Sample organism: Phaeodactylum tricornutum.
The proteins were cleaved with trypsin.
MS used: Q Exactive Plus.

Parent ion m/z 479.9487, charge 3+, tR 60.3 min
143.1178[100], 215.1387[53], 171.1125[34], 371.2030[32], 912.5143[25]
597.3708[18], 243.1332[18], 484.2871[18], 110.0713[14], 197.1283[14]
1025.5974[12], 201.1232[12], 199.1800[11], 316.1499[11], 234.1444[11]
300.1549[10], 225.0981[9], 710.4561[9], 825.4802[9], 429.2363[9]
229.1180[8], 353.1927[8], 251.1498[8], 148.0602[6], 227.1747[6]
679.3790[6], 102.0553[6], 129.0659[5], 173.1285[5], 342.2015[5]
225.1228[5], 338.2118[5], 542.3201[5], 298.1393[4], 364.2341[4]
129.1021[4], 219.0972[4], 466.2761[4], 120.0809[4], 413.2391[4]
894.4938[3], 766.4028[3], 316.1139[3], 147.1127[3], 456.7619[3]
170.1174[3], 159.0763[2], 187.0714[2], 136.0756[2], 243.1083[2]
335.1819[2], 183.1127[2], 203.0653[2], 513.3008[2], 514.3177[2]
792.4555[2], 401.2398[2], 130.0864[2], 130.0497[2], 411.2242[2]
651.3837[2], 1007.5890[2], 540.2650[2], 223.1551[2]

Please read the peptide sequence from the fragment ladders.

Precursor record: m/z 479.9487 | charge 3+ | neutral mass 1436.824 Da.

In the y series, reading runs from the C-terminus and begins at water plus a proton (19.018):
y1 147.1127: +128.0949 = K
y2 234.1444: +87.0317 = S
y3 371.2030: +137.0586 = H
y4 484.2871: +113.0841 = L/I
y5 597.3708: +113.0837 = L/I
y6 710.4561: +113.0853 = L/I
y7 825.4802: +115.0241 = D
y8 912.5143: +87.0341 = S
y9 1025.5974: +113.0831 = L/I
From the last y ion up to MH+: 412.23 = a stretch of undetermined residues

b series read N-terminus first; origin at a proton (1.007):
b2 171.1125: +170.1052 = a gap, perhaps A + V, or G + L/I
b3 300.1549: +129.0424 = E
b4 413.2391: +113.0842 = L/I

From these steps alone: [170.1052 Da]ELLSDLLLHSK. Mass does not tell L from I, so L stands for either.

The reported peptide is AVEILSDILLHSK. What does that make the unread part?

AV weighs 170.106, for the gap of 170.1052.
The whole peptide comes to 1436.824 Da, against 1436.824 measured.

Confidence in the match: very strong
Ion assignments:
ion	m/z
immonium E	102.06
immonium H	110.07
y1-H2O+	129.10
y1-NH3+	130.09
a2+	143.12
y1+	147.11
b2+	171.11
internal LS-CO	173.13
internal LS-H2O	183.11
internal IL-CO	199.18
internal LS	201.12
internal SD	203.07
internal EI-CO	215.14
internal LH-CO	223.16
internal HS	225.10
internal EI-H2O	225.12
internal IL	227.17
internal VE	229.12
y2+	234.14
internal EI	243.13
internal LH	251.15
internal LSD-H2O	298.14
b3+	300.15
internal LSD	316.15
internal VEI	342.20
y3-H2O+	353.19
internal LLH	364.23
y3+	371.20
b4+	413.24
internal ILSD	429.24
y8++	456.76
y4-H2O+	466.28
y4+	484.29
y9++	513.30
y5+	597.37
y6+	710.46
y7+	825.48
y8+	912.51
y9-H2O+	1007.59
y9+	1025.60